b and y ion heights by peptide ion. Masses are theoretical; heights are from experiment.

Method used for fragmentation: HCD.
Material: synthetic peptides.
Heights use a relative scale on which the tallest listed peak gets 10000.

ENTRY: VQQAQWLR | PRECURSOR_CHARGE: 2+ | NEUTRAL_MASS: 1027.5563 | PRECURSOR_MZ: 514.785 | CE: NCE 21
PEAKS
• 175.119 / 800 "y1"
• 228.134 / 5898 "b2"
• 288.203 / 600 "y2"
• 356.193 / 1100 "b3"
• 401.222 / 500 "y6^2"
• 427.230 / 500 "b4"
• 465.251 / 2100 "y7^2"
• 474.282 / 1300 "y3"
• 555.289 / 300 "b5"
• 602.341 / 1200 "y4"
• 673.378 / 2900 "y5"
• 741.368 / 200 "b6"
• 801.437 / 10000 "y6"
• 854.452 / 200 "b7"
• 929.495 / 200 "y7"
END

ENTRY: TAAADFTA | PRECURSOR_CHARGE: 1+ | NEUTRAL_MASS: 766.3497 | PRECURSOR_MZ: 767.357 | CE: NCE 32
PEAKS
• 173.092 / 8901 "b2"
• 191.103 / 2500 "y2"
• 244.129 / 10000 "b3"
• 315.166 / 2200 "b4"
• 338.171 / 900 "y3"
• 430.193 / 5801 "b5"
• 577.262 / 2200 "b6"
END

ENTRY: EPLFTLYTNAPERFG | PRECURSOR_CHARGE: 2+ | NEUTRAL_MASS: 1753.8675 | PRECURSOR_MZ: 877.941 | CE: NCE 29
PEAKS
• 223.108 / 100 "y2"
• 227.103 / 800 "b2"
• 340.187 / 1000 "b3"
• 379.209 / 1000 "y3"
• 487.255 / 1100 "b4"
• 508.251 / 300 "y4"
• 527.751 / 100 "y9^2"
• 605.304 / 6499 "y5"
• 676.341 / 2800 "y6"
• 701.387 / 700 "b6"
• 708.351 / 200 "y12^2"
• 790.384 / 3201 "y7"
• 813.420 / 500 "y14^2"
• 864.450 / 300 "b7"
• 891.432 / 7500 "y8"
• 1054.495 / 10000 "y9"
• 1150.578 / 500 "b10"
• 1167.579 / 5400 "y10"
• 1268.627 / 6401 "y11"
• 1415.695 / 2500 "y12"
• 1528.779 / 600 "y13"
END

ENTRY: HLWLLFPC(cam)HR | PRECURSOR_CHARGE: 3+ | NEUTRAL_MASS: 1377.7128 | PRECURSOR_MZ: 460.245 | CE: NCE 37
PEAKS
• 175.119 / 3000 "y1"
• 251.150 / 4900 "b2"
• 285.134 / 2300 "y4^2"
• 312.178 / 1500 "y2"
• 437.230 / 3701 "b3"
• 472.209 / 2800 "y3"
• 550.314 / 4700 "b4"
• 569.261 / 10000 "y4"
• 663.398 / 1000 "b5"
• 716.330 / 1600 "y5"
• 829.414 / 500 "y6"
• 942.498 / 200 "y7"
END

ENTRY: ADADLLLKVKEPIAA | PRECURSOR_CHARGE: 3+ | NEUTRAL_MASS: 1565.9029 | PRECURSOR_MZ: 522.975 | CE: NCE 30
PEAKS
• 161.092 / 3899 "y2"
• 187.071 / 7402 "b2"
• 258.108 / 700 "b3"
• 274.176 / 200 "y3"
• 371.229 / 2000 "y4"
• 373.135 / 1100 "b4"
• 428.269 / 200 "y8^2"
• 484.811 / 300 "y9^2"
• 486.219 / 1000 "b5"
• 500.271 / 900 "y5"
• 541.353 / 800 "y10^2"
• 597.895 / 2000 "y11^2"
• 599.304 / 700 "b6"
• 628.366 / 1000 "y6"
• 647.374 / 900 "b12^2"
• 655.408 / 2100 "y12^2"
• 690.927 / 10000 "y13^2"
• 703.916 / 1000 "b13^2"
• 712.388 / 200 "b7"
• 727.435 / 1400 "y7"
• 739.435 / 800 "b14^2"
• 748.440 / 7798 "y14^2"
• 855.530 / 1700 "y8"
• 939.551 / 300 "b9"
• 968.614 / 1400 "y9"
• 1081.698 / 500 "y10"
• 1196.688 / 300 "b11"
END

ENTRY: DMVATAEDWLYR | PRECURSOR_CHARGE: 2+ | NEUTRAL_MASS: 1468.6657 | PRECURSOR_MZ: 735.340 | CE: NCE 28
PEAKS
• 175.119 / 800 "y1"
• 247.075 / 10000 "b2"
• 338.182 / 1600 "y2"
• 346.143 / 5801 "b3"
• 417.180 / 1801 "b4"
• 451.266 / 800 "y3"
• 518.228 / 800 "b5"
• 527.254 / 400 "y8^2"
• 562.772 / 100 "y9^2"
• 589.265 / 200 "b6"
• 612.306 / 300 "y10^2"
• 637.346 / 1600 "y4"
• 718.308 / 100 "b7"
• 752.373 / 1600 "y5"
• 881.415 / 3501 "y6"
• 952.452 / 4399 "y7"
• 1053.500 / 6299 "y8"
• 1124.537 / 7998 "y9"
• 1223.605 / 1300 "y10"
END

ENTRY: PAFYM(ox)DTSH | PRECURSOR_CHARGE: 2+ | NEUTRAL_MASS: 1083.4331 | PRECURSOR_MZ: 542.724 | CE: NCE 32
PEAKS
• 156.077 / 6099 "y1"
• 169.097 / 10000 "b2"
• 243.109 / 1899 "y2"
• 316.166 / 3201 "b3"
• 344.156 / 2600 "y3"
• 459.183 / 3201 "y4"
• 606.219 / 3101 "y5"
• 741.291 / 1100 "b6"
• 769.282 / 3501 "y6"
• 916.351 / 4700 "y7"
• 987.388 / 2700 "y8"
END

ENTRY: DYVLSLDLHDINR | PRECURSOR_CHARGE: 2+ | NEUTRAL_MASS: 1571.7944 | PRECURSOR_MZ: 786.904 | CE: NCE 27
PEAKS
• 175.119 / 500 "y1"
• 279.098 / 8599 "b2"
• 289.162 / 600 "y2"
• 378.166 / 7900 "b3"
• 384.212 / 200 "y6^2"
• 402.246 / 1300 "y3"
• 441.725 / 100 "y7^2"
• 491.250 / 1700 "b4"
• 498.267 / 500 "y8^2"
• 517.273 / 2100 "y4"
• 541.783 / 2800 "y9^2"
• 578.282 / 900 "b5"
• 598.325 / 5200 "y10^2"
• 647.859 / 3601 "y11^2"
• 654.332 / 3401 "y5"
• 691.366 / 200 "b6"
• 729.391 / 1000 "y12^2"
• 767.416 / 3000 "y6"
• 806.393 / 600 "b7"
• 882.443 / 5098 "y7"
• 919.477 / 200 "b8"
• 995.527 / 3201 "y8"
• 1056.536 / 600 "b9"
• 1082.559 / 10000 "y9"
• 1171.563 / 600 "b10"
• 1195.643 / 6401 "y10"
• 1284.647 / 200 "b11"
• 1294.711 / 1200 "y11"
• 1398.690 / 300 "b12"
END

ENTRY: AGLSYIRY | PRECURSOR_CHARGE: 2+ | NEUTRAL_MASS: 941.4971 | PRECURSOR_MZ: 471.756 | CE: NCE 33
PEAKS
• 129.066 / 500 "b2"
• 182.081 / 100 "y1"
• 242.150 / 500 "b3"
• 329.182 / 300 "b4"
• 338.182 / 700 "y2"
• 451.266 / 1801 "y3"
• 614.330 / 3301 "y4"
• 701.362 / 10000 "y5"
• 814.446 / 900 "y6"
• 871.467 / 1801 "y7"
END